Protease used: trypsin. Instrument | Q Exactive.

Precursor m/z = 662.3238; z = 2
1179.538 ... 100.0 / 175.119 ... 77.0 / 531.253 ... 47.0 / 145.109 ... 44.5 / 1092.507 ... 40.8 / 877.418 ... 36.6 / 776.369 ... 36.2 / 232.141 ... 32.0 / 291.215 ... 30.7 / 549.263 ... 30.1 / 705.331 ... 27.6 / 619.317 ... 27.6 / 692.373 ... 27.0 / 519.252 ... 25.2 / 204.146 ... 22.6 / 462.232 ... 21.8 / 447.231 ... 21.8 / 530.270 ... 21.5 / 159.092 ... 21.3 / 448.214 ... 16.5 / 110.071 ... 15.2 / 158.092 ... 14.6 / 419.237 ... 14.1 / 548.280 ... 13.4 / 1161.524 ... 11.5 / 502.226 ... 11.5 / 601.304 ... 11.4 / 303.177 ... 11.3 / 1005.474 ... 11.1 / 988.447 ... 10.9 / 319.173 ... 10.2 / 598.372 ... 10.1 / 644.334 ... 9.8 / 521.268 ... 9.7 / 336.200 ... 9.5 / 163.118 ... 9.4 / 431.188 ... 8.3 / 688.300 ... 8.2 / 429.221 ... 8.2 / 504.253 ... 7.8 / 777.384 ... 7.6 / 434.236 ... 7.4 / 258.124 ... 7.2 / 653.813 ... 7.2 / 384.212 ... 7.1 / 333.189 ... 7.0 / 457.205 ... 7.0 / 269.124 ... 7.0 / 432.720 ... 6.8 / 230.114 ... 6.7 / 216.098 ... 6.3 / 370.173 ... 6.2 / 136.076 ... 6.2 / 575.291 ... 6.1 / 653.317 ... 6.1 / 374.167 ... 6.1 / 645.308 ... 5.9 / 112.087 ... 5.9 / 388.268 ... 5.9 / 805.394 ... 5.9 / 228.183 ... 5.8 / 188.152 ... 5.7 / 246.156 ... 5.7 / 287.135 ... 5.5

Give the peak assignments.
175.119 is y1 | 448.214 is y4 | 519.252 is y5 | 705.331 is y6 | 776.369 is y7 | 877.418 is y8 | 1005.474 is y9 | 1092.507 is y10 | 232.141 is b1 | 319.173 is b2 | 447.231 is b3 | 548.280 is b4 | 619.317 is b5 | 805.394 is b6 | 158.092 is y1-17 | 287.135 is y2-17 | 374.167 is y3-17 | 431.188 is y4-17 | 502.226 is y5-17 | 688.300 is y6-17 | 988.447 is y9-17 | 429.221 is b3-18 | 530.270 is b4-18 | 531.253 is b4-17 | 601.304 is b5-18 | 204.146 is a1 | 419.237 is a3 | 653.317 is precursor-18^2+ | 653.813 is precursor-17^2+ | 216.098 is int SQ | 230.114 is int QT | 258.124 is int AW | 112.087 is Imm-R-17 | 159.092 is Imm-W | 145.109 is intact tag

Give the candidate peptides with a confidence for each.
[iTRAQ4plex]-SSQTAWAGSER
Confidence: 99%

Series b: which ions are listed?
b1, b2, b3, b4, b5 and b6.

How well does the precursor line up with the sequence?
By calculation the m/z is 662.3241, which means an error of -0.5 ppm.